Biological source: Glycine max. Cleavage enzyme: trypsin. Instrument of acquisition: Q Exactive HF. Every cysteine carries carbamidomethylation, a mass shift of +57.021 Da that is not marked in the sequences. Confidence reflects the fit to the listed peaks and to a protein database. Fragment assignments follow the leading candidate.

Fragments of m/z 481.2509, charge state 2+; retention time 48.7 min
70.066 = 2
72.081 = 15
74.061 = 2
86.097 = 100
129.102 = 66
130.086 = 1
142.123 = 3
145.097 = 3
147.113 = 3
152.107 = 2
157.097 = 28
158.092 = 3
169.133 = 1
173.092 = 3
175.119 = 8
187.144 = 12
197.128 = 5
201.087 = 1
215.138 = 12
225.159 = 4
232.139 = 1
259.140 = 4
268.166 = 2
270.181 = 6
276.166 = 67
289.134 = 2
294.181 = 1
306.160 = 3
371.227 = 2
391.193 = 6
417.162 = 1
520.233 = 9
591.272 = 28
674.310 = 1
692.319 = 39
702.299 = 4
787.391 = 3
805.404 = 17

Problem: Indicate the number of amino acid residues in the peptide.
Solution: Peptide length = 9 residues.

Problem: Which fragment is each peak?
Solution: y1 at 175.12, y2 at 276.17, y3 at 391.19, y4 at 520.23, y5 at 591.27, y6 at 692.32, y7 at 805.40, b2 at 157.10, b3 at 270.18, b4 at 371.23, y1-NH3 at 158.09, y2-NH3 at 259.14, y6-H2O at 674.31, a2 at 129.10, int(TA-CO) at 145.10, int(TA) at 173.09, int(LT-CO) at 187.14, int(LT-H2O) at 197.13, int(AE) at 201.09, int(LT) at 215.14, int(TAED) at 417.16, immonium V at 72.08, immonium T at 74.06, immonium L/I at 86.10

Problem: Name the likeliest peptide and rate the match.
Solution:
1) GVLTAEDTR: almost certain

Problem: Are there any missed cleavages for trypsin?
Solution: None were missed.

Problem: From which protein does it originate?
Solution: (S)-2-hydroxy-acid oxidase (LOC100170730, I1MJ29), residues 231 to 239; it is shared, with other genes numbering 7.